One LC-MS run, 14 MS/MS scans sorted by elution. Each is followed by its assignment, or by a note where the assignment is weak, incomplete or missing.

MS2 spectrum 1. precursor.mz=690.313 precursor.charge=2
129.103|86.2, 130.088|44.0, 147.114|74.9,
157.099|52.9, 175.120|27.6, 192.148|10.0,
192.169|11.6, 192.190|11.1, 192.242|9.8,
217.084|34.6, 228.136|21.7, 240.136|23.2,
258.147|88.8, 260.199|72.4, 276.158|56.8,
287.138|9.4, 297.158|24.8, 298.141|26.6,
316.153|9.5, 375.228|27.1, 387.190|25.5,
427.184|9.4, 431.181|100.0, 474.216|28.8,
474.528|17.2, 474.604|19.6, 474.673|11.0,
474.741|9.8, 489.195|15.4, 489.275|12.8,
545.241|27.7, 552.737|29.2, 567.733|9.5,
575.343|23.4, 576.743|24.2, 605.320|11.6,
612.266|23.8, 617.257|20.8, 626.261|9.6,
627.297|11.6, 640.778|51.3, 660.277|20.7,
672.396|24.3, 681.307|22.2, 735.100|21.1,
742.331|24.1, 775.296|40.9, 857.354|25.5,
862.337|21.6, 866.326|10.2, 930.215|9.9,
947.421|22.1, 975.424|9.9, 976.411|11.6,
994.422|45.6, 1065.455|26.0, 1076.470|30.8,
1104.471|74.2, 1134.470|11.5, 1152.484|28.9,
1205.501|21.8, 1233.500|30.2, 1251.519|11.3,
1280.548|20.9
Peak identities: y2-18 at 258.147, a2 at 129.103, y1 at 147.114, b11 at 1104.471, y2 at 276.158, b2 at 157.099, y12^2+ at 640.778, y8 at 994.422, y1-17 at 130.088, b8 at 775.296, a11 at 1076.470, b12 at 1233.500, b11^2+ at 552.737, y10 at 1152.484, y9 at 1065.455, y3-18 at 387.190, y7 at 857.354, b4-18 at 297.158, y10^2+ at 576.743, y6 at 742.331, y11^2+ at 612.266, precursor-18^2+ at 681.307, a10 at 947.421, y11-18 at 1205.501, b3 at 228.136, b9 at 862.337, y12 at 1280.548, b12^2+ at 617.257, y8-17^2+ at 489.195, y5 at 605.320, y8-18 at 976.411, y10-18 at 1134.470, b10 at 975.424, int(GASA) at 287.138
Proposed peptides:
- VGASAHDDSLEEK plus a sodium ion in place of a proton (+21.982 Da), site not determined: fairly high
Source protein: Structure-specific endonuclease subunit SLX4 (SLX4, Q8IY92)
Protein positions: 279-291
Neutral mass: 1378.611 Da

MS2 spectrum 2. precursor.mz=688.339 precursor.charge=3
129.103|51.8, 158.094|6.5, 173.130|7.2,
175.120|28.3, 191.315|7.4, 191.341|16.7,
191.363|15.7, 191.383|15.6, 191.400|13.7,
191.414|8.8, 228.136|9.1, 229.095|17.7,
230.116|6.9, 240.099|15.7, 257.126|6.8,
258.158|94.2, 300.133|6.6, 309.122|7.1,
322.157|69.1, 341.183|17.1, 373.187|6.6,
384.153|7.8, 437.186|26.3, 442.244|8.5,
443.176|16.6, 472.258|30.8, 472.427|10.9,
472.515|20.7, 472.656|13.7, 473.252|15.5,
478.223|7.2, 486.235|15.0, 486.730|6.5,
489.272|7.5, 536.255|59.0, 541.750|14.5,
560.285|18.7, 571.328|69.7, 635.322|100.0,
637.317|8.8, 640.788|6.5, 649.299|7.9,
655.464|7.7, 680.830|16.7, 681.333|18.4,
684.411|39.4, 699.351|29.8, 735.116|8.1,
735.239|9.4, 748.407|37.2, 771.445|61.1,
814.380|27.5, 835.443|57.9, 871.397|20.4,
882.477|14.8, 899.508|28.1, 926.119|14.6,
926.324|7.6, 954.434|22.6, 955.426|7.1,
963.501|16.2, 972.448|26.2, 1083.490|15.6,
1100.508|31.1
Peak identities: y5 at 635.322, y2-64 at 258.158, y5-64 at 571.328, y2 at 322.157, y7-64 at 771.445, y4 at 536.255, y7 at 835.443, y6-64 at 684.411, y6 at 748.407, b11 at 1100.508, y4-64 at 472.258, b7 at 699.351, y1 at 175.120, y8-64 at 899.508, b8 at 814.380, y3 at 437.186, b10 at 972.448, b10-18 at 954.434, b9 at 871.397, b7-18 at 681.333, y8 at 963.501, b11-17 at 1083.490, y8-18^2+ at 473.252, b11-18^2+ at 541.750, b5 at 442.244, b13-18^2+ at 649.299, b10-17 at 955.426, int(TQ) at 230.116, int(QQ) at 257.126, y3-64 at 373.187, b10^2+ at 486.730, y1-17 at 158.094
Proposed peptides:
- KAGGQEQN[Deamidated]GTQQSIVVDM[Oxidation]R: high
PTMs: deamidation on N8 and oxidation on M18
Molecular formula: C82H139N27O33S
Matched intensity: 70%
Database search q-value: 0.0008
Source protein: DNA repair endonuclease XPF (ERCC4, Q92889)
Protein positions: 671-689
Neutral mass: 2061.995 Da
Residues the ladder does not order: K1-Q5, E6-Q7

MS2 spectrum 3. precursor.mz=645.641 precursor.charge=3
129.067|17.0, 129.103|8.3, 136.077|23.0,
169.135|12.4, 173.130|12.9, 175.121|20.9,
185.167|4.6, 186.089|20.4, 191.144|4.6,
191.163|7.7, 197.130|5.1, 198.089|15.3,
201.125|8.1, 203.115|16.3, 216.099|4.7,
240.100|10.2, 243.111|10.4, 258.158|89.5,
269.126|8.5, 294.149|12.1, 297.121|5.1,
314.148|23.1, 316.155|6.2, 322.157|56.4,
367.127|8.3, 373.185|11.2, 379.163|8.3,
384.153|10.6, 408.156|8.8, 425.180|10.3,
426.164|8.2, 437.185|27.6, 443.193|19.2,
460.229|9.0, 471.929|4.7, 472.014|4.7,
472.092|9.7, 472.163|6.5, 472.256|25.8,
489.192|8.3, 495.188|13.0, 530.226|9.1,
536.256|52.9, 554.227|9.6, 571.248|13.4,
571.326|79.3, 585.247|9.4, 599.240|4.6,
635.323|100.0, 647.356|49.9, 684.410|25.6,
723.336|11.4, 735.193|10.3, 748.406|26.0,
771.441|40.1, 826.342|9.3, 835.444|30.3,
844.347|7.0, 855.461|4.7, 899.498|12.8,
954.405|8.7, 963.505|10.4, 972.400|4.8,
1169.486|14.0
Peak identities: y5 at 635.323, y2-64 at 258.158, y5-64 at 571.326, y2 at 322.157, y4 at 536.256, y7-64 at 771.441, y7 at 835.444, y3 at 437.185, y6 at 748.406, y4-64 at 472.256, y6-64 at 684.410, b4 at 314.148, y1 at 175.121, b3 at 186.089, b5 at 443.193, b2 at 129.067, int(QS-18) at 198.089, b12-18 at 1169.486, b6 at 571.248, int(SI-28) at 173.130, y8-64 at 899.498, y3-64 at 373.185, int(GGQ) at 243.111, y8 at 963.505, b5-18 at 425.180, b6-17 at 554.227, b9-18 at 826.342, b10-18 at 954.405, b5-17 at 426.164, int(SI) at 201.125, b9 at 844.347, b4-17 at 297.121, b10 at 972.400, int(QS) at 216.099
Proposed peptides:
- AGGQEQN[Deamidated]GTQQSIVVDM[Oxidation]R: fairly high
PTMs: deamidation on N7 and oxidation on M17
Molecular formula: C76H127N25O32S
Matched intensity: 73%
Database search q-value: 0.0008
Source protein: DNA repair endonuclease XPF (ERCC4, Q92889)
Protein positions: 672-689
Neutral mass: 1933.901 Da
Residues the ladder does not order: A1-G2, N7-T9

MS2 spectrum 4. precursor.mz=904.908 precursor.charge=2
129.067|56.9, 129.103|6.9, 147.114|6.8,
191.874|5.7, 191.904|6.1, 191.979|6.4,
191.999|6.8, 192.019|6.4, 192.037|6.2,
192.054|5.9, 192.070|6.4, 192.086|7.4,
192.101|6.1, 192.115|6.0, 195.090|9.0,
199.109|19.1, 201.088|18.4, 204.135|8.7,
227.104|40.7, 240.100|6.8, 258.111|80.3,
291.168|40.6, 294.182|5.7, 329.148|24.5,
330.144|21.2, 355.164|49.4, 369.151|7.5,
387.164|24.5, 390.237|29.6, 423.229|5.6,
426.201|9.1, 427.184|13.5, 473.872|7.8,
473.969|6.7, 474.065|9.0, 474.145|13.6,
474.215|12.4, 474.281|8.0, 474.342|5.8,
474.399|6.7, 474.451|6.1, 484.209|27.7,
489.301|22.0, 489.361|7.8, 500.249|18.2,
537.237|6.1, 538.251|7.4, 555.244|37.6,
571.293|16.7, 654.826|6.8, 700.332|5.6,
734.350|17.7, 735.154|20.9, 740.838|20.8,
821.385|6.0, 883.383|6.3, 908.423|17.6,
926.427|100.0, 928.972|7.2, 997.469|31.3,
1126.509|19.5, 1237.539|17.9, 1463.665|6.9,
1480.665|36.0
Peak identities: y9 at 926.427, b3 at 258.111, b2 at 129.067, int(PEQ) at 355.164, int(PE) at 227.104, b6 at 555.244, y14 at 1480.665, y10 at 997.469, int(PEQE) at 484.209, b4 at 329.148, y4 at 387.164, y3 at 330.144, y14^2+ at 740.838, y11 at 1126.509, int(PE-28) at 199.109, int(AE) at 201.088, y5 at 500.249, y12-17 at 1237.539, y9-18 at 908.423, y6 at 571.293, int(EAPE) at 427.184, b5 at 426.201, int(GH) at 195.090, y4-18 at 369.151, b3-18 at 240.100, b9 at 883.383, b6-18 at 537.237, y7 at 700.332
Proposed peptides:
- GAEAPEQEAPEEALGHSS: high
PTMs: none
Molecular formula: C74H113N21O32
Matched intensity: 68%
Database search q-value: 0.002
Source protein: Structure-specific endonuclease subunit SLX4 (SLX4, Q8IY92)
Protein positions: 940-957
Neutral mass: 1807.801 Da
Peptide ends: one end was not made by the enzyme
Residues the ladder does not order: G1-A2, P10-E11, H16-S18

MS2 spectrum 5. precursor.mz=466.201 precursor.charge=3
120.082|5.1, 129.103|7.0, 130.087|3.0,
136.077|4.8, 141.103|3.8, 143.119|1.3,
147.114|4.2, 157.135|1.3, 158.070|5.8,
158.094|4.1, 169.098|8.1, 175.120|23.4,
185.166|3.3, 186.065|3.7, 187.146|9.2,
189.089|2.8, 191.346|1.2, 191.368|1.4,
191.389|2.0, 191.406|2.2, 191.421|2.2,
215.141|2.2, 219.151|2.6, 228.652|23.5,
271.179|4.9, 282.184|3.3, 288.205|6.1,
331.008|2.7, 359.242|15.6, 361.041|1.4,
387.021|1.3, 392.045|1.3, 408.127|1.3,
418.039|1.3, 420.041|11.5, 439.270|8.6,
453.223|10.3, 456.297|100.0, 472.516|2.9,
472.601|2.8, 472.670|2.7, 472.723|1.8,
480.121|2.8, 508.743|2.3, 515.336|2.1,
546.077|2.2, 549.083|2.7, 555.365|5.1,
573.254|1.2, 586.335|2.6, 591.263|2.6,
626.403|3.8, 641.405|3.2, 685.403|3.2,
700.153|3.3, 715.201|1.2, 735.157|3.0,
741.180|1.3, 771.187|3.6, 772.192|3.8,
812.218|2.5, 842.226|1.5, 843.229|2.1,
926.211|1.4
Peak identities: y4 at 456.297, y4^2+ at 228.652, y1 at 175.120, y3 at 359.242, y4-17 at 439.270, int(PA) at 169.098, y2 at 288.205, y5 at 555.365, y2-17 at 271.179, y1-17 at 158.094, y6 at 626.403, int(PA-28) at 141.103, b7 at 771.187, b6 at 700.153, int(PAL) at 282.184, b4 at 546.077, b8 at 842.226
Proposed peptides:
- SEM[Oxidation]EPGAAVPALR + an iron(III) ion in place of three protons (+52.911 Da) (site open): medium
- SEMEP[Oxidation]GAAVPALR + an iron(III) ion in place of three protons (+52.911 Da) (site open): very low
Source protein: Structure-specific endonuclease subunit SLX4 (SLX4, Q8IY92)
Protein positions: 430-442
Neutral mass: 1395.581 Da

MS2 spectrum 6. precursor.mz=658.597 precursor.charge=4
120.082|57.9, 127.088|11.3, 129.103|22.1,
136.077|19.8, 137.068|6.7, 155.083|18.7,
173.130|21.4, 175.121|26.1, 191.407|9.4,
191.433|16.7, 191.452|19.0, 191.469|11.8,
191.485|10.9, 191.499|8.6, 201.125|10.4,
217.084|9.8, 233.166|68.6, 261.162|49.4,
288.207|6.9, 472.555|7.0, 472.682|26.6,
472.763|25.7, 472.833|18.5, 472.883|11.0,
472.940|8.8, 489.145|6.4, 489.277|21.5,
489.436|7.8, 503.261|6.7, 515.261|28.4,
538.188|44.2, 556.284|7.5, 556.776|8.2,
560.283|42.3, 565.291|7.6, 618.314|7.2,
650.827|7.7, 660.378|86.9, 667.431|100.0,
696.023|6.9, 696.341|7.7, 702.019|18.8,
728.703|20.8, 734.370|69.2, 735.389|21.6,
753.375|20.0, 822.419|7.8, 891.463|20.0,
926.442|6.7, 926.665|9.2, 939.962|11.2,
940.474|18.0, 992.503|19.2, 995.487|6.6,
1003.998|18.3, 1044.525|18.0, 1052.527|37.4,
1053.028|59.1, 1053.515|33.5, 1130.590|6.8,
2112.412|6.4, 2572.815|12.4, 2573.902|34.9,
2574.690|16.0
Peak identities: y6 at 660.378, y22^3+ at 734.370, a2 at 233.166, y21^2+ isotope at 1053.028, immonium F at 120.082, b2 at 261.162, y21^2+ at 1052.527, y1 at 175.121, y23^3+ at 753.375, y9 at 891.463, y10 at 992.503, y21^3+ at 702.019, y20^2+ at 1003.998, y19^2+ at 939.962, y11-17^2+ at 556.776, y11^2+ at 565.291, y11-18^2+ at 556.284, y20-17^2+ at 995.487
Proposed peptides:
- FLLGPPQGGSPR[Methyl]GSHHTSGSSLSTPR: very low
Neutral mass: 2630.359 Da

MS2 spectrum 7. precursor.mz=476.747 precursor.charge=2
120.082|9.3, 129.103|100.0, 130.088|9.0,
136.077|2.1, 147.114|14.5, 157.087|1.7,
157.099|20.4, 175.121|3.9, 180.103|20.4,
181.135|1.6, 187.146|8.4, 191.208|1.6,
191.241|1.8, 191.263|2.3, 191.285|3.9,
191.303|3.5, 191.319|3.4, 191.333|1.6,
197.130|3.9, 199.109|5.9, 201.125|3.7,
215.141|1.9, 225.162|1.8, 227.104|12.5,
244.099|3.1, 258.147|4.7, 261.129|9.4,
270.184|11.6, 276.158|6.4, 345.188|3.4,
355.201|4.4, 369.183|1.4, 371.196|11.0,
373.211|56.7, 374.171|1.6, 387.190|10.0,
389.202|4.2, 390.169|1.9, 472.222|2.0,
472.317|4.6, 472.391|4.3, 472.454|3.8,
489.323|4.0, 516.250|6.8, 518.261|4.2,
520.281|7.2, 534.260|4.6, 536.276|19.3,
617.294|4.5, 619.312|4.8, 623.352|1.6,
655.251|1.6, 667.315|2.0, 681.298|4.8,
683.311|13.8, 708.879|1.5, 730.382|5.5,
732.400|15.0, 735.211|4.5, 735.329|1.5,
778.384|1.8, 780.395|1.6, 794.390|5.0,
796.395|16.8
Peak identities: a2 at 129.103, b2 at 157.099, y4 at 536.276, y6 at 796.395, y6-64 at 732.400, y1 at 147.114, y5 at 683.311, b3 at 270.184, y3-18 at 371.196, int(LM[Oxidation]) at 261.129, immonium F at 120.082, y1-17 at 130.088, y2 at 276.158, y5-64 at 619.312, y2-18 at 258.147, y4-18 at 518.261, y3 at 389.202, int(FP[Oxidation]E) at 390.169, y6-18 at 778.384
Proposed peptides:
- GVLM[Oxidation]FP[Oxidation]EK: low
Neutral mass: 951.479 Da

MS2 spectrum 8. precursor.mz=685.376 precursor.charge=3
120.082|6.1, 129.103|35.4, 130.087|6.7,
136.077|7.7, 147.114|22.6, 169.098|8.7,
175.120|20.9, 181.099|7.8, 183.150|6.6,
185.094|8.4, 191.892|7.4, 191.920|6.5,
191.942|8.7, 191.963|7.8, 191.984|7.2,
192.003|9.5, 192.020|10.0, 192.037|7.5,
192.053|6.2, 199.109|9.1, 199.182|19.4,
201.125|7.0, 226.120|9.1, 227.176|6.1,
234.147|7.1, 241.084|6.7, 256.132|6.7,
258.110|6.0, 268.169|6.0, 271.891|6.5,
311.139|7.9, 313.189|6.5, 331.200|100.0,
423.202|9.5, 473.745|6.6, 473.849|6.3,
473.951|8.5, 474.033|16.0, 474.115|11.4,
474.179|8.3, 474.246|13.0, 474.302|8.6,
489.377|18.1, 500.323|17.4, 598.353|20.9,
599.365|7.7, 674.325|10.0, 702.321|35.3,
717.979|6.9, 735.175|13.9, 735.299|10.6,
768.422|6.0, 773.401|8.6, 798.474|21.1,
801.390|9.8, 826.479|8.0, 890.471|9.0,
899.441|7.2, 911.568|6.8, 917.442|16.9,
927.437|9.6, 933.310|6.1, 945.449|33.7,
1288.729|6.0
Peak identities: y3 at 331.200, y1-18 at 129.103, b7 at 702.321, b10 at 945.449, y1 at 147.114, y8 at 798.474, y6 at 598.353, a7 at 674.325, b8 at 801.390, b10-18 at 927.437, a8 at 773.401, y2 at 234.147, y9 at 911.568, y1-17 at 130.087, int(SPA) at 256.132, y3-18 at 313.189, int(PAV) at 268.169
Proposed peptides:
- [Formyl]-SRGGTSQVGSPTLLSPAVPSK: very low
- SRGGTS[Formyl]QVGSPTLLSPAVPSK: very low
- S[Formyl]RGGTSQVGSPTLLSPAVPSK: very low
Neutral mass: 2053.106 Da

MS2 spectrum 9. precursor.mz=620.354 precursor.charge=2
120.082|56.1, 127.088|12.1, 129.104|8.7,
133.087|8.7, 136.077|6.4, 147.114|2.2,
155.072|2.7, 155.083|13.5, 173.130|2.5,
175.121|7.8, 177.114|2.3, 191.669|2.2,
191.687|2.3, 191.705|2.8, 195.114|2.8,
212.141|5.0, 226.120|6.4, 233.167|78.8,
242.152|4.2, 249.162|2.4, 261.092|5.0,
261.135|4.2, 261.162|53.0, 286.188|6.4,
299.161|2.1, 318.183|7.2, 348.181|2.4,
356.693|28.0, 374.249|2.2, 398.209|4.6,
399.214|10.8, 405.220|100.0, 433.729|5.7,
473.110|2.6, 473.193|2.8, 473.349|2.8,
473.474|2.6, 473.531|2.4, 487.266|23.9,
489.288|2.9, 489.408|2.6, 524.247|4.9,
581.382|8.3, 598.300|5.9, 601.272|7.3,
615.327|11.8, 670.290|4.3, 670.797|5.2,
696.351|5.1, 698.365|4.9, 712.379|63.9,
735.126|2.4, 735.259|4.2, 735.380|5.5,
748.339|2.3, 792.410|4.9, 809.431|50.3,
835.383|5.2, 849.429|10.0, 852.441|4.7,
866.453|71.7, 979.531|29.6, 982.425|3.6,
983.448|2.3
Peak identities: y8^2+ at 405.220, a2 at 233.167, y9 at 866.453, y7 at 712.379, immonium F at 120.082, b2 at 261.162, y8 at 809.431, y10 at 979.531, y7^2+ at 356.693, y5 at 487.266, int(GP) at 155.083, int(GP-28) at 127.088, y6 at 615.327, y9-17 at 849.429, y2 at 286.188, int(PQ) at 226.120, y6-17 at 598.300, y9^2+ at 433.729, int(PPQGGS) at 524.247, y8-17 at 792.410, int(PP) at 195.114, y7-17^2+ at 348.181, b3 at 374.249, y6-18^2+ at 299.161
Proposed peptides:
- FLLGPPQGGSPR[Methyl]: medium
Neutral mass: 1238.693 Da

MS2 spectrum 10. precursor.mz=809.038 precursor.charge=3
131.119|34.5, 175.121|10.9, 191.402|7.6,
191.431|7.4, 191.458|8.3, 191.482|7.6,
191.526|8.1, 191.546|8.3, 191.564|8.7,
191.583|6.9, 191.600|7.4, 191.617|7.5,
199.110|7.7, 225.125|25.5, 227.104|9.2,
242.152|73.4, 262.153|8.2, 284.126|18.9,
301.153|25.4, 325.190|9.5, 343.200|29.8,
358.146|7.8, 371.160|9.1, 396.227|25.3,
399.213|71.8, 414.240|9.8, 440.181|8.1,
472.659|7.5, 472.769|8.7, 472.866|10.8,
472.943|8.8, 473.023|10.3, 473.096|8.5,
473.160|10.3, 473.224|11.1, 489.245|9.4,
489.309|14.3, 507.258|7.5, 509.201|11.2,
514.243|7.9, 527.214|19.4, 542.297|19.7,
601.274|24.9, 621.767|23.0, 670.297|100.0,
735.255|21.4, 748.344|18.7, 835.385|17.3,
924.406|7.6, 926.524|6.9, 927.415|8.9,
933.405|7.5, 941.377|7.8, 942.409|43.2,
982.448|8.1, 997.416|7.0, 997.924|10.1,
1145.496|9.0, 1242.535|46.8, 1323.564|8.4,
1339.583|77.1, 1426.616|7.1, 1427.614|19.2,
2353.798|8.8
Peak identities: y11^2+ at 670.297, y11 at 1339.583, b2 at 242.152, y3 at 399.213, y10 at 1242.535, y17^2+ at 942.409, b3 at 343.200, b2-17 at 225.125, int(QTA) at 301.153, b4-18 at 396.227, y5 at 601.274, y10^2+ at 621.767, b5 at 542.297, int(PEG) at 284.126, y6 at 748.344, y1 at 175.121, y18-17^2+ at 997.924, b4 at 414.240, b3-18 at 325.190, int(PE) at 227.104, int(PEGS) at 371.160, y2 at 262.153, y8 at 982.448, y4 at 514.243, int(PP[Oxidation]M[Oxidation]) at 358.146, int(PE-28) at 199.110, y17-18^2+ at 933.405, y12 at 1426.616
Proposed peptides:
- LQTAQPEGSSSPP[Oxidation]M[Oxidation]FSFSDHSR: medium
Neutral mass: 2424.092 Da

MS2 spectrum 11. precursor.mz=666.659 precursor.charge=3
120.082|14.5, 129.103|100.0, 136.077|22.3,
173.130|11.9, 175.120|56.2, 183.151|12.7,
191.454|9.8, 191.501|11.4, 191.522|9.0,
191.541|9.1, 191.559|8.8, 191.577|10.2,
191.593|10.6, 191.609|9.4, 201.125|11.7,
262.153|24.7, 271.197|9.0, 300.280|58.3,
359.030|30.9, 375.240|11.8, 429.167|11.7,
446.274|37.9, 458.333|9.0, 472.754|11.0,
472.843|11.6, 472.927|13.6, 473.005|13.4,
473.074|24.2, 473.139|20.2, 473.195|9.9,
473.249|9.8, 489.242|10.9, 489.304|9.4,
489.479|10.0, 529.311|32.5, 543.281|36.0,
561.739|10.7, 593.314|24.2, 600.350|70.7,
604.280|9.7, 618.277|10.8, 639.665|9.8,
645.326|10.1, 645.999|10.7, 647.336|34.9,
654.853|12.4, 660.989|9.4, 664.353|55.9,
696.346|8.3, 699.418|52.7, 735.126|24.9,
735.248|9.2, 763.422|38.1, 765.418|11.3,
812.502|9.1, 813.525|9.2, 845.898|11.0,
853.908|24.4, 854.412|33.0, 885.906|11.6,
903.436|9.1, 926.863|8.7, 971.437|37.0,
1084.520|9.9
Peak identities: y6-64 at 600.350, y1 at 175.120, y6 at 664.353, y7-64 at 699.418, y7 at 763.422, y4 at 446.274, b5 at 543.281, y16-64^2+ isotope at 854.412, y5-64 at 529.311, y2 at 262.153, y16-64^2+ at 853.908, y5 at 593.314, y3 at 375.240, y16^2+ at 885.906, b11^2+ at 618.277, b10^2+ at 561.739, precursor-64^3+ at 645.326, precursor-17^3+ at 660.989, b17-18^2+ at 903.436, y8-64 at 812.502
Proposed peptides:
- KVDEAPSEDLLVAM[Oxidation]ALSR with a calcium ion in place of two protons (+37.947 Da); the site is not settled: fairly high
Source protein: Structure-specific endonuclease subunit SLX4 (SLX4, Q8IY92)
Protein positions: 412-429
Neutral mass: 1996.955 Da

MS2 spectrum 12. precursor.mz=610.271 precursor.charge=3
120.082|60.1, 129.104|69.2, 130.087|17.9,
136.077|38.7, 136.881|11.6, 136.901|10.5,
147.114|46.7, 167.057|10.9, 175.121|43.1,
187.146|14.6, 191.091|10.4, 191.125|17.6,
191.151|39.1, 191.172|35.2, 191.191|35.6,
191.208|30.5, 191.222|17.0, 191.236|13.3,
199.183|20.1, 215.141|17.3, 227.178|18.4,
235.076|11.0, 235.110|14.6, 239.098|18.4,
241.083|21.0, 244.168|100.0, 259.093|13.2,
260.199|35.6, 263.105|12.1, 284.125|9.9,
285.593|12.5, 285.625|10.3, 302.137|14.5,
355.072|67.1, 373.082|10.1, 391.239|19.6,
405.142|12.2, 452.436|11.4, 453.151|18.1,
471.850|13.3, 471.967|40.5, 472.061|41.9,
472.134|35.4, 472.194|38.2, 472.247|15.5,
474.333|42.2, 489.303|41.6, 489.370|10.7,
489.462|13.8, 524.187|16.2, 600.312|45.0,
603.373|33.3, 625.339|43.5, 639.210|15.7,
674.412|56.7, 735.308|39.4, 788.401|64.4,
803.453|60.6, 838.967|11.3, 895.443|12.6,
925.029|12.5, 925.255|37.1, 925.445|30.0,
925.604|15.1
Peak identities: y1-18 at 129.104, y7 at 803.453, y6 at 674.412, y1 at 147.114, y4 at 474.333, y2 at 260.199, y5 at 603.373, b3 at 453.151, y1-17 at 130.087, b4 at 524.187, b5 at 639.210, y3^2+ at 187.146, int(AET) at 302.137, int(W[Dioxidation]AD) at 405.142, b2 at 235.076, int(AET-18) at 284.125
Proposed peptides:
- SM[Oxidation]W[Dioxidation]ADEEEEAETLLK: fairly high
PTMs: oxidation on M2 and dioxidation on W3
Molecular formula: C76H117N17O33S
Matched intensity: 27%
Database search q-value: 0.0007
Source protein: Structure-specific endonuclease subunit SLX4 (SLX4, Q8IY92)
Protein positions: 821-835
Neutral mass: 1827.791 Da
Residues the ladder does not order: S1-M2

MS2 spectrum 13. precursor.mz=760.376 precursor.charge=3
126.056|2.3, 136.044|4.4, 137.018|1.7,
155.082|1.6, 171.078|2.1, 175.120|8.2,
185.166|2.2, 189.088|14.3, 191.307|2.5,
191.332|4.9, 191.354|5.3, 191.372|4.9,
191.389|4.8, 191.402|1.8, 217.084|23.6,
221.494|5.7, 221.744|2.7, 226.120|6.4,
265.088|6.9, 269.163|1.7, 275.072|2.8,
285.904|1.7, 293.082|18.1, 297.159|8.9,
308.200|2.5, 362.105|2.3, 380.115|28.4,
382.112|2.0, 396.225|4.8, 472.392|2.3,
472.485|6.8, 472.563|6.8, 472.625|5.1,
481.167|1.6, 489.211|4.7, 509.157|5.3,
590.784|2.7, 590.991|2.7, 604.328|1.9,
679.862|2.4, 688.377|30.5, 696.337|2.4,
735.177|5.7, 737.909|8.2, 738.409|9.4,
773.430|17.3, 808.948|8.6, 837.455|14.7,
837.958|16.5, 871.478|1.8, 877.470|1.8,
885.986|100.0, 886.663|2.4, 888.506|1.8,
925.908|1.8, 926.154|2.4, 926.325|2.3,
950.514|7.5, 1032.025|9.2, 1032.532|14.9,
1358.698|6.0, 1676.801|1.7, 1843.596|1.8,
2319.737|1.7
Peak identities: y17^2+ at 885.986, y12^2+ at 688.377, b3 at 380.115, b2 at 217.084, int(EM[Dioxidation]) at 293.082, y14^2+ at 773.430, y16^2+ isotope at 837.958, y19^2+ isotope at 1032.532, y16^2+ at 837.455, a2 at 189.088, y13^2+ isotope at 738.409, y19^2+ at 1032.025, int(PGAA) at 297.159, y15^2+ at 808.948, y1 at 175.120, y13^2+ at 737.909, y18^2+ at 950.514, int(EM[Dioxidation]-28) at 265.088, int(PGA) at 226.120, b4 at 509.157, int(PGAAV) at 396.225, int(EM[Dioxidation]-18) at 275.072, y12-17^2+ at 679.862, y6 at 696.337, b3-18 at 362.105, y10^2+ at 604.328, y17-17^2+ at 877.470, a4 at 481.167, int(PG) at 155.082
Proposed peptides:
- SEM[Dioxidation]EPGAAVPALRLESAFSER: fairly high
PTMs: dioxidation on M3
Molecular formula: C96H155N27O35S
Matched intensity: 77%
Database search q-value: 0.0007
Source protein: Structure-specific endonuclease subunit SLX4 (SLX4, Q8IY92)
Protein positions: 430-450
Neutral mass: 2278.106 Da
Residues the ladder does not order: S1-E2, P10-A11, L12-E15, S16-E20

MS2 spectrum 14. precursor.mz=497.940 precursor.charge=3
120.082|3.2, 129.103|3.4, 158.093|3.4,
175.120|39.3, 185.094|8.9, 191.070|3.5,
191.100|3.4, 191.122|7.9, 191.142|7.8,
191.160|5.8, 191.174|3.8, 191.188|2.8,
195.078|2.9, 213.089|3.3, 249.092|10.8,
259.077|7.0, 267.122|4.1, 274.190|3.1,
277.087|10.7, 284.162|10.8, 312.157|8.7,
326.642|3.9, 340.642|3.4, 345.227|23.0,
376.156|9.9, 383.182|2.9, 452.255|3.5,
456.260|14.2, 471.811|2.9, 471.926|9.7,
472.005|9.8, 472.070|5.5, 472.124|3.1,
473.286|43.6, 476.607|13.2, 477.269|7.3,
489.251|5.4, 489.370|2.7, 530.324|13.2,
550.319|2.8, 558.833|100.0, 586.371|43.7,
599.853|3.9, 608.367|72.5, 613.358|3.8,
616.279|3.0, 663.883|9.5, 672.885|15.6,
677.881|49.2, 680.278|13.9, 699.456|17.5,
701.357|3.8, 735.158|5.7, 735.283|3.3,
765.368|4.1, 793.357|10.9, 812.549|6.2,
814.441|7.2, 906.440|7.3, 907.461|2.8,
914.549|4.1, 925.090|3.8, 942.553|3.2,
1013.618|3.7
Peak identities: -
Proposed peptides: unidentified
Neutral mass: 1490.798 Da

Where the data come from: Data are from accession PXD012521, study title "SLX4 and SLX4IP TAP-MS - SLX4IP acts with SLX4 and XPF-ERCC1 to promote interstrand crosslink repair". In terms of species, the sample is from Homo sapiens. Experimental condition: strain: HEK293T; material: cells; treatment: mitomycin C; dose: 100 ng/ml; time: 24 h; extract: tandem affinity purification (streptavidin and S-protein beads). Proteolysis: trypsin. Setup: Q Exactive, HCD.